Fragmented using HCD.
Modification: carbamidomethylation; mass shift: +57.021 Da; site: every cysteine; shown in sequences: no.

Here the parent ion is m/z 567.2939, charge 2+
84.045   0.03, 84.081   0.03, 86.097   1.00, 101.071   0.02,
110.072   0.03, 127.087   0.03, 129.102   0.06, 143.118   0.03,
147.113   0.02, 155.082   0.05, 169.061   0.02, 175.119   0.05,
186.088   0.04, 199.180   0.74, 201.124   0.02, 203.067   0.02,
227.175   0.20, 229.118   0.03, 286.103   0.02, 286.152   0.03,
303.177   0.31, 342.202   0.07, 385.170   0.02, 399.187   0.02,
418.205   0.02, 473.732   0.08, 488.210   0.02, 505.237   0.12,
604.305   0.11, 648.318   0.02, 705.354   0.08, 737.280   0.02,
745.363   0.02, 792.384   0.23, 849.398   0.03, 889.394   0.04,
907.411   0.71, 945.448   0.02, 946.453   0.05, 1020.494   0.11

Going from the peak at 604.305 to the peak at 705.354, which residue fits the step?
The residue matching the gap of 101.049 is threonine (T), residue mass 101.048.

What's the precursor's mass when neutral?
Multiplying (m/z − 1.00728) by 2 gives a neutral mass of 1132.573 Da.

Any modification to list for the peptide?
No.

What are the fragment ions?
175.119: y1 +R
303.177: y2 +Q
418.205: y3 +D
505.237: y4 +S
604.305: y5 +V
705.354: y6 +T
792.384: y7 +S
907.411: y8 +D
1020.494: y9 +I
227.175: b2 +II
342.202: b3 +D
286.152: y2-NH3
488.210: y4-NH3
889.394: y8-H2O
199.180: a2
201.124: int. TV
203.067: int. DS
229.118: int. ID
84.045: immonium Q-NH3
86.097: immonium L/I
101.071: immonium Q

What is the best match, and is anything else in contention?
IIDSTVSDQR
Confidence: confident, 99%